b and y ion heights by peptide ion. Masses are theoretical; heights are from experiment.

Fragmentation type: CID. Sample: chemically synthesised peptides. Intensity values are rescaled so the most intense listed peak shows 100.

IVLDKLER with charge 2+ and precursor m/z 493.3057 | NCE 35
175.119 , 11 = y1
213.160 , 27 = b2
273.174 , 6 = y4++
285.186 , 1 = b5++
304.162 , 10 = y2
326.244 , 4 = b3
330.687 , 3 = y5++
387.229 , 91 = y6++
406.250 , 1 = b7++
417.246 , 14 = y3
436.764 , 45 = y7++
441.271 , 10 = b4
545.341 , 26 = y4
569.366 , 3 = b5
660.367 , 37 = y5
682.450 , 8 = b6
773.452 , 100 = y6
811.492 , 18 = b7
872.520 , 4 = y7

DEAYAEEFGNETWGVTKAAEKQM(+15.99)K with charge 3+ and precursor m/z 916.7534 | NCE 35
294.148 , 1 = y2
316.114 , 17 = b3
340.176 , 1 = y5++
375.694 , 1 = y6++
411.213 , 1 = y7++
422.207 , 1 = y3
475.260 , 1 = y8++
479.177 , 9 = b4
525.784 , 3 = y9++
550.214 , 11 = b5
550.302 , 11 = y4
575.318 , 3 = y10++
603.829 , 5 = y11++
679.257 , 11 = b6
679.344 , 11 = y5
696.869 , 6 = y12++
747.393 , 6 = y13++
750.381 , 3 = y6
808.300 , 11 = b7
811.914 , 48 = y14++
821.419 , 4 = y7
868.935 , 28 = y15++
897.446 , 100 = y16++
949.514 , 1 = y8
955.368 , 7 = b8
964.421 , 1 = b17++
970.980 , 100 = y17++
1012.389 , 3 = b9
1050.561 , 3 = y9
1149.630 , 1 = y10
1164.027 , 1 = b21++
1206.651 , 1 = y11
1255.475 , 2 = b11
1356.523 , 1 = b12
1392.730 , 1 = y12
1493.778 , 1 = y13
1542.602 , 1 = b13
1599.623 , 1 = b14
1698.692 , 1 = b15

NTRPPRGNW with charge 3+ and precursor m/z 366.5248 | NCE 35
186.603 , 1 = b3++
205.097 , 40 = y1
216.098 , 13 = b2
235.130 , 2 = b4++
266.635 , 1 = y4++
283.656 , 1 = b5++
315.161 , 2 = y5++
319.140 , 2 = y2
361.706 , 1 = b6++
363.688 , 1 = y6++
372.199 , 1 = b3
376.162 , 1 = y3
390.217 , 2 = b7++
441.738 , 100 = y7++
447.239 , 69 = b8++
492.262 , 64 = y8++
532.263 , 56 = y4
629.315 , 3 = y5
722.406 , 1 = b6
726.368 , 3 = y6

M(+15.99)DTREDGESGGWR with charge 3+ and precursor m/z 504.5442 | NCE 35
175.119 , 2 = y1
181.103 , 1 = y2++
238.124 , 1 = y4++
260.613 , 1 = b4++
263.070 , 11 = b2
281.640 , 22 = y5++
325.134 , 2 = b5++
346.162 , 1 = y6++
361.198 , 5 = y2
364.117 , 1 = b3
374.672 , 1 = y7++
382.648 , 13 = b6++
411.158 , 6 = b7++
418.220 , 20 = y3
432.186 , 2 = y8++
475.241 , 100 = y4
475.680 , 100 = b8++
496.707 , 7 = y9++
519.196 , 22 = b9++
520.218 , 4 = b4
547.706 , 5 = b10++
562.273 , 70 = y5
574.758 , 4 = y10++
576.217 , 2 = b11++
625.281 , 23 = y11++
649.261 , 2 = b5
669.257 , 2 = b12++
682.795 , 15 = y12++
691.316 , 5 = y6
748.337 , 8 = y7
764.288 , 6 = b6
821.309 , 5 = b7
863.364 , 1 = y8
950.352 , 9 = b8
992.407 , 1 = y9
1037.384 , 1 = b9
1094.406 , 1 = b10
1151.427 , 1 = b11

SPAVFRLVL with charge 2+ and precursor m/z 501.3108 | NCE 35
185.092 , 6 = b2
231.170 , 3 = y2
250.681 , 1 = y4++
256.129 , 11 = b3
324.216 , 1 = y5++
329.687 , 3 = b6++
344.254 , 1 = y3
355.198 , 16 = b4
373.750 , 1 = y6++
386.229 , 12 = b7++
409.268 , 2 = y7++
435.763 , 100 = b8++
457.795 , 11 = y8++
647.424 , 38 = y5
658.367 , 4 = b6
746.492 , 10 = y6
771.451 , 17 = b7
817.529 , 10 = y7
870.520 , 16 = b8
914.582 , 1 = y8

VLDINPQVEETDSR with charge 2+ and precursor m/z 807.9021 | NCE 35
262.151 , 3 = y2
328.187 , 12 = b3
377.178 , 1 = y3
418.193 , 1 = y7++
441.271 , 6 = b4
478.226 , 3 = y4
482.223 , 1 = y8++
530.749 , 4 = y9++
555.314 , 19 = b5
587.770 , 6 = y10++
607.268 , 7 = y5
644.312 , 2 = y11++
652.366 , 2 = b6
701.826 , 8 = y12++
736.311 , 24 = y6
758.368 , 2 = y13++
780.425 , 3 = b7
835.379 , 7 = y7
879.493 , 9 = b8
963.438 , 3 = y8
1008.536 , 3 = b9
1060.491 , 100 = y9
1137.579 , 2 = b10
1174.533 , 40 = y10
1238.626 , 1 = b11
1287.618 , 5 = y11
1353.653 , 3 = b12
1402.645 , 5 = y12
1440.685 , 1 = b13
1515.729 , 1 = y13

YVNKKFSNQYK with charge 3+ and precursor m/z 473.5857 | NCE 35
147.113 , 2 = y1
253.142 , 1 = b4++
263.139 , 11 = b2
310.176 , 3 = y2
317.190 , 2 = b5++
320.158 , 1 = y5++
377.182 , 6 = b3
390.724 , 7 = b6++
393.693 , 6 = y6++
434.240 , 1 = b7++
438.235 , 3 = y3
457.740 , 3 = y7++
491.261 , 1 = b8++
505.277 , 2 = b4
521.788 , 6 = y8++
552.278 , 8 = y4
555.291 , 3 = b9++
578.809 , 100 = y9++
628.343 , 32 = y10++
633.372 , 7 = b5
636.822 , 8 = b10++
639.310 , 19 = y5
780.440 , 1 = b6
786.378 , 15 = y6
867.472 , 1 = b7
914.473 , 9 = y7
981.515 , 1 = b8
1042.568 , 1 = y8
1109.574 , 1 = b9
1156.611 , 1 = y9

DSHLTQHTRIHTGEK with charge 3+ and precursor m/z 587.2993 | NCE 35
167.092 , 1 = y3++
203.066 , 1 = b2
227.108 , 1 = b4++
276.155 , 2 = y2
286.145 , 1 = y5++
333.177 , 3 = y3
340.125 , 18 = b3
410.191 , 1 = b7++
420.738 , 2 = y7++
434.225 , 8 = y4
453.209 , 12 = b4
460.715 , 2 = b8++
471.262 , 7 = y8++
538.765 , 32 = b9++
539.791 , 16 = y9++
554.257 , 18 = b5
571.283 , 15 = y5
595.307 , 5 = b10++
603.821 , 8 = y10++
654.344 , 91 = y11++
663.837 , 10 = b11++
682.315 , 12 = b6
684.367 , 5 = y6
710.886 , 100 = y12++
714.361 , 4 = b12++
742.871 , 8 = b13++
779.416 , 17 = y13++
807.393 , 55 = b14++
819.374 , 4 = b7
840.469 , 1 = y7
920.422 , 1 = b8
941.516 , 1 = y8
1076.523 , 1 = b9
1078.575 , 1 = y9
1189.607 , 1 = b10
1206.634 , 1 = y10
1307.682 , 1 = y11
1420.766 , 1 = y12

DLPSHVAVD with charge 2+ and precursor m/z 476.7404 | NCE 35
134.045 , 1 = y1
229.118 , 19 = b2
233.113 , 14 = y2
304.150 , 2 = y3
314.158 , 1 = y6++
325.169 , 1 = b6++
326.171 , 1 = b3
360.687 , 2 = b7++
362.685 , 100 = y7++
403.219 , 3 = y4
410.222 , 38 = b8++
413.203 , 10 = b4
419.227 , 3 = y8++
540.278 , 15 = y5
550.262 , 2 = b5
627.310 , 2 = y6
649.330 , 4 = b6
720.367 , 27 = b7
724.362 , 58 = y7
819.436 , 31 = b8
837.446 , 1 = y8